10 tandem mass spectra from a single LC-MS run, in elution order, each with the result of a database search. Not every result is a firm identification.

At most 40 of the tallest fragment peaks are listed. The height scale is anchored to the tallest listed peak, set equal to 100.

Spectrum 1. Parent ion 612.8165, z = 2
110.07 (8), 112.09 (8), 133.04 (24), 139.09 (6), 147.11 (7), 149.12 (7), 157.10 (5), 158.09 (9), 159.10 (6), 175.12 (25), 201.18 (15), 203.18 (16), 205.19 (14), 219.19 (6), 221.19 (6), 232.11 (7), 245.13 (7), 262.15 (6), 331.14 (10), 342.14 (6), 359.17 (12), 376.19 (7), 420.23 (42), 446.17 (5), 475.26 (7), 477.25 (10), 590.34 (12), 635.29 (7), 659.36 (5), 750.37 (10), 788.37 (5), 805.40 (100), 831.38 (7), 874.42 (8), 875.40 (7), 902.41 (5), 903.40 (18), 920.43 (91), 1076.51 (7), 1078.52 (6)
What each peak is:
- imm. R-NH3, 112.09
- imm. C(cam), 133.04
- y1-NH3, 158.09
- y1, 175.12
- y2-NH3, 245.13
- y2, 262.15
- int(GLC[Carbamidomethyl]), 331.14
- y3-NH3, 359.17
- y3, 376.19
- b1, 420.23
- y4, 475.26
- b2, 477.25
- b3, 590.34
- y5, 635.29
- b4, 750.37
- y7-NH3, 788.37
- y7, 805.40
Candidate: [iTRAQ8plex]-N[Deamidated]GLC[Carbamidomethyl]VNSR
Confidence: high, 99%
Formula: C42[13C]7H85N16[15N]O17S; Bonds covered: 7 of 7; Measured neutral mass: 1223.618 Da

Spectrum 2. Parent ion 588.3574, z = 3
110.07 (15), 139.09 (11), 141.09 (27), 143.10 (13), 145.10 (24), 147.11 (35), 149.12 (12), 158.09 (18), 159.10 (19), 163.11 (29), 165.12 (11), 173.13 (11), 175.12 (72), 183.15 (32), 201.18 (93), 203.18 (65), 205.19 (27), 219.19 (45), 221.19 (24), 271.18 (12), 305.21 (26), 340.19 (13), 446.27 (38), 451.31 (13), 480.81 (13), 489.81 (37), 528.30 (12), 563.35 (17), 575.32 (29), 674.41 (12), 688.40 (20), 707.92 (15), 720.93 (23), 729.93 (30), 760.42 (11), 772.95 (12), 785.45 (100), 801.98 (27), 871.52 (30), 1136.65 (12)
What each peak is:
- y1-NH3, 158.09
- y1, 175.12
- y2-NH3, 271.18
- int(PIE), 340.19
- y4, 446.27
- b4-H2O^2+, 480.81
- b4^2+, 489.81
- b3-H2O, 528.30
- y5, 575.32
- y6, 688.40
- b9-NH3^2+, 729.93
- y7, 785.45
Candidate: [iTRAQ8plex]-T[Dehydrated]TGK[iTRAQ8plex]PIEASIR
Confidence: low, 45%
Other candidates: [iTRAQ8plex]-TT[Dehydrated]GK[iTRAQ8plex]PIEASIR (low, 45%)
Measured neutral mass: 1762.050 Da

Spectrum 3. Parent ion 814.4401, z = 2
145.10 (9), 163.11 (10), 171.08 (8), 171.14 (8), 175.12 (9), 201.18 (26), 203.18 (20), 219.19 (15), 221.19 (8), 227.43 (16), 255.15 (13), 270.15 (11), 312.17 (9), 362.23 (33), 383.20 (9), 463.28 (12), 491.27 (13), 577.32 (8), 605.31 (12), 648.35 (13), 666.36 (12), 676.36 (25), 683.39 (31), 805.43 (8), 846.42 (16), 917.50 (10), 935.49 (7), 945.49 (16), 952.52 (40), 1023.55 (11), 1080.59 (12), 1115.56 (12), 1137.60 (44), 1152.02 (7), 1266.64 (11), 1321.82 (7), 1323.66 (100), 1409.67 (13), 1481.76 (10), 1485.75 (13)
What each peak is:
- int(P[Oxidation]G), 171.08
- y1, 175.12
- y2-NH3, 255.15
- int(P[Oxidation]GV), 270.15
- y3-NH3, 312.17
- b1, 362.23
- y4-NH3, 383.20
- a2, 463.28
- b2, 491.27
- a4, 577.32
- b4, 605.31
- y7-NH3, 666.36
- b5, 676.36
- y7, 683.39
- p-H2O^2+, 805.43
- b7, 846.42
- a8, 917.50
- y10-NH3, 935.49
- b8, 945.49
- y10, 952.52
- y11, 1023.55
- y12, 1080.59
- b10, 1115.56
- y13, 1137.60
- y14, 1266.64
Candidate: [iTRAQ8plex]-GEGGAP[Oxidation]GVP[Oxidation]GIAGPR
Confidence: medium, 75%
Measured neutral mass: 1626.866 Da

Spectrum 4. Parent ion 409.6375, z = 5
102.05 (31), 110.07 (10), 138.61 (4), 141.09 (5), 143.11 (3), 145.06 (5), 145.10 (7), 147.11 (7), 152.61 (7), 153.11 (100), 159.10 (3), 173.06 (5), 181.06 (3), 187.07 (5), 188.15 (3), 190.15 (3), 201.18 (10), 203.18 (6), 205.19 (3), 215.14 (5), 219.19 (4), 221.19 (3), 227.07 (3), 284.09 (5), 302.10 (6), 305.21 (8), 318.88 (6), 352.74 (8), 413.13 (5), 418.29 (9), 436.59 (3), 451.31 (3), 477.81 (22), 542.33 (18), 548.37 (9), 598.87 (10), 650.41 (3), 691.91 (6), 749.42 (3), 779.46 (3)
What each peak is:
- imm. E, 102.05
- imm. H, 110.07
- int(EN[Deamidated]G-H2O), 284.09
- int(EN[Deamidated]G), 302.10
- y5^3+, 318.88
- y3^2+, 352.74
- b1, 418.29
- y1, 451.31
- y5^2+, 477.81
- y6^2+, 542.33
- y2, 548.37
- y7^2+, 598.87
- y9^2+, 691.91
- y10^2+, 749.42
Candidate: [iTRAQ8plex]-LEN[Deamidated]GELEHIRPK[iTRAQ8plex]
Confidence: fairly high, 90%
Formula: C76[13C]14H150N24[15N]2O27; Bonds covered: 9 of 11; Measured neutral mass: 2043.151 Da

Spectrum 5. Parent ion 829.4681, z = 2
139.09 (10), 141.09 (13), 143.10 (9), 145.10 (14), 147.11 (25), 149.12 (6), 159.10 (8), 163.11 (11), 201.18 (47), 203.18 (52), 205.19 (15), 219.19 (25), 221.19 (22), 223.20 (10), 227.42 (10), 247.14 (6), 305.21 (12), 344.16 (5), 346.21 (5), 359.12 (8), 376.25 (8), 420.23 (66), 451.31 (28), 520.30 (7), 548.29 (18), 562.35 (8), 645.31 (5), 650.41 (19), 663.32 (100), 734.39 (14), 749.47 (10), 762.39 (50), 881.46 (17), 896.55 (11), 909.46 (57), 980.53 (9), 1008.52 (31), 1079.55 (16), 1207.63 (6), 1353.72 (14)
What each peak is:
- whole tag, 305.21
- int(VFV), 346.21
- b1, 420.23
- y1, 451.31
- a2, 520.30
- b2, 548.29
- y2-NH3, 562.35
- b3-H2O, 645.31
- y3, 650.41
- b3, 663.32
- a4, 734.39
- y4, 749.47
- b4, 762.39
- a5, 881.46
- y5, 896.55
- b5, 909.46
- a6, 980.53
- b6, 1008.52
- b7, 1079.55
- b8, 1207.63
Candidate: [iTRAQ8plex]-DQN[Deamidated]VFVAQK[iTRAQ8plex]
Confidence: high, 99%
Formula: C60[13C]14H120N18[15N]2O22; Bonds covered: 8 of 8; Measured neutral mass: 1656.922 Da

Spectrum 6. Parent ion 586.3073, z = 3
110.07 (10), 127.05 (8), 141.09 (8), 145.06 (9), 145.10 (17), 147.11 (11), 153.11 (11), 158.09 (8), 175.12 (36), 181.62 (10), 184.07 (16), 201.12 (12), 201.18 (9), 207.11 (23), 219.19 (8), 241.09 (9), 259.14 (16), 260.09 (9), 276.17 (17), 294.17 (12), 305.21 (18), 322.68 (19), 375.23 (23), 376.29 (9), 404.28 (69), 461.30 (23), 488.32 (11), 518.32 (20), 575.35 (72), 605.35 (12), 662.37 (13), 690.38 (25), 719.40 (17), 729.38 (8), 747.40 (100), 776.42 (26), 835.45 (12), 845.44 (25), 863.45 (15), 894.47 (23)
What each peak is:
- int(GS-H2O), 127.05
- int(GS), 145.06
- y1-NH3, 158.09
- y1, 175.12
- int(SL), 201.12
- y2-NH3, 259.14
- int(GDS), 260.09
- y2, 276.17
- y3, 375.23
- a1, 376.29
- b1, 404.28
- b2, 461.30
- y4, 488.32
- b3, 518.32
- y5, 575.35
- b4, 605.35
- b5, 662.37
- y6, 690.38
- b6, 719.40
- y7-H2O, 729.38
- y7, 747.40
- b7, 776.42
- a8, 835.45
- b8-H2O, 845.44
- b8, 863.45
- y8, 894.47
Candidate: [iTRAQ8plex]-VGGSGGGSFGDSLVTR
Confidence: high, 99%
Formula: C67[13C]7H121N22[15N]O26; Bonds covered: 15 of 15; Measured neutral mass: 1755.900 Da; Cleavage: one end was not made by the enzyme

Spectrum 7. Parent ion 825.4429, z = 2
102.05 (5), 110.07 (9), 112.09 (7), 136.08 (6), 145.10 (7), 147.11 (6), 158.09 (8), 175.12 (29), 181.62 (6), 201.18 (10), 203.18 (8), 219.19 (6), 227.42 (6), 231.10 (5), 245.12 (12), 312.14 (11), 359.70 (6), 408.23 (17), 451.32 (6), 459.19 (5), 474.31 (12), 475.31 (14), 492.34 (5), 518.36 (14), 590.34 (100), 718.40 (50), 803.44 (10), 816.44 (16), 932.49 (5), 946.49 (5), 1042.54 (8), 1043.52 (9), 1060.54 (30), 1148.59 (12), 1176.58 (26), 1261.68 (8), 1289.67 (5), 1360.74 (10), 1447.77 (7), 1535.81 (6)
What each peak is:
- imm. E, 102.05
- imm. R-NH3, 112.09
- y1-NH3, 158.09
- y1, 175.12
- int(TE), 231.10
- y2-NH3, 245.12
- int(PMTE), 459.19
- y4, 474.31
- b2, 590.34
- b3, 718.40
- p-H2O^2+, 816.44
- y8, 932.49
- b5, 946.49
- y9-H2O, 1042.54
- y9-NH3, 1043.52
- y9, 1060.54
- a7, 1148.59
- b7, 1176.58
- b8, 1289.67
Candidate: [iTRAQ8plex]-LD[Carbamidomethyl]QPMTEIVSR
Confidence: low, 40%
Measured neutral mass: 1648.871 Da

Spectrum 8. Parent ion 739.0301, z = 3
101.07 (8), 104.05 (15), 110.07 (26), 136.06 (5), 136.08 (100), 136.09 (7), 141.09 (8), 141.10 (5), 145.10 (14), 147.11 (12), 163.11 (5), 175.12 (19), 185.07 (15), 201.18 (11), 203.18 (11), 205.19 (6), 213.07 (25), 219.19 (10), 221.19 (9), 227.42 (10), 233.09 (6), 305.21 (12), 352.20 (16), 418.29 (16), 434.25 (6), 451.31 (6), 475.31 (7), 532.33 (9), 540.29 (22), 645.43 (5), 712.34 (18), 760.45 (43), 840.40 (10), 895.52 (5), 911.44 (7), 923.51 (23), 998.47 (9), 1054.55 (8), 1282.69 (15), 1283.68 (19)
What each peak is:
- imm. Q, 101.07
- imm. M, 104.05
- imm. Y, 136.08
- y1, 175.12
- whole tag, 305.21
- y3-NH3, 352.20
- b1, 418.29
- b2, 475.31
- b3, 532.33
- y6, 540.29
- b4, 645.43
- y8, 712.34
- b5, 760.45
- y9, 840.40
- a6, 895.52
- y10, 911.44
- b6, 923.51
- y11, 998.47
- b7, 1054.55
Candidate: [iTRAQ8plex]-LGGLDYMYSAQGN[Deamidated]GGGPPR
Confidence: high, 98%
Formula: C89[13C]7H147N26[15N]O31S; Bonds covered: 13 of 18; Measured neutral mass: 2214.068 Da

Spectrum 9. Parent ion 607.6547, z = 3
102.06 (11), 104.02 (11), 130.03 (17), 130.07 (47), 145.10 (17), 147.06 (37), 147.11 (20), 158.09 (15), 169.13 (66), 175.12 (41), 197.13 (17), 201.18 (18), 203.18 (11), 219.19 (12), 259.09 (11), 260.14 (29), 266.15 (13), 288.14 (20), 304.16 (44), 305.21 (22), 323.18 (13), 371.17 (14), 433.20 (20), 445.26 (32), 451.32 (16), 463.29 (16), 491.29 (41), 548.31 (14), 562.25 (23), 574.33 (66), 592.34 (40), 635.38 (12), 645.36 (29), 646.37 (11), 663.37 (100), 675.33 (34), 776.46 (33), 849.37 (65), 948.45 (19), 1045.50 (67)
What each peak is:
- imm. E, 102.06
- y1-NH3, 158.09
- int(PV-CO), 169.13
- y1, 175.12
- int(PV), 197.13
- int(EE), 259.09
- int(C[Propionamide]I-CO), 260.14
- int(C[Propionamide]I), 288.14
- y2, 304.16
- int(PVC[Propionamide]), 371.17
- y3, 433.20
- b1, 491.29
- y4, 562.25
- b2-H2O, 574.33
- b2, 592.34
- a3, 635.38
- b3-H2O, 645.36
- b3, 663.37
- y5, 675.33
- b4, 776.46
- y6, 849.37
- y7, 948.45
- y8, 1045.50
Candidate: [iTRAQ8plex]-WTALPVC[Propionamide]IEEER
Confidence: fairly high, 90%
Formula: C74[13C]7H129N20[15N]O24S; Bonds covered: 11 of 11; Measured neutral mass: 1819.942 Da

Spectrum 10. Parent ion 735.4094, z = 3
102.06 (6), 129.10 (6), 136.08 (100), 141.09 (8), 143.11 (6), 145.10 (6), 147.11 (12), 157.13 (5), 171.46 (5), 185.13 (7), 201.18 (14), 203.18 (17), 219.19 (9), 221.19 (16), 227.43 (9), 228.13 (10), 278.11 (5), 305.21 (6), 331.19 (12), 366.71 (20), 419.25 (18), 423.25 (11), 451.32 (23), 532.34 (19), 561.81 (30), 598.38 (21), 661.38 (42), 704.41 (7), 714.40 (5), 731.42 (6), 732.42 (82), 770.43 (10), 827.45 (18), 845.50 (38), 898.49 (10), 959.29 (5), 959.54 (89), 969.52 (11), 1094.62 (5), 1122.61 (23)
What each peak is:
- imm. E, 102.06
- imm. Y, 136.08
- int(AI-CO), 157.13
- int(AI), 185.13
- int(IN), 228.13
- int(NY), 278.11
- whole tag, 305.21
- b1, 419.25
- y1, 451.32
- b2, 532.34
- y2, 598.38
- b3, 661.38
- b4-H2O, 714.40
- b4, 732.42
- y4, 770.43
- y5, 827.45
- b5, 845.50
- y6, 898.49
- b6, 959.54
- y7, 969.52
- a7, 1094.62
- b7, 1122.61
Candidate: [iTRAQ8plex]-NLEAINYLAAGGDFK[iTRAQ8plex]
Confidence: high, 99%
Formula: C86[13C]14H158N24[15N]2O29; Bonds covered: 13 of 14; Measured neutral mass: 2203.206 Da; Cleavage: one end was not made by the enzyme

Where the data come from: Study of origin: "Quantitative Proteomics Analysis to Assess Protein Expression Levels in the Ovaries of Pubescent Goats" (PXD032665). The biological material was derived from Capra hircus. Sample details: strain: Anhui white goat; material: ovary; itraq mix: prepubertal and pubertal ovaries. Protein digestion was performed with trypsin. Recorded on Q Exactive HF.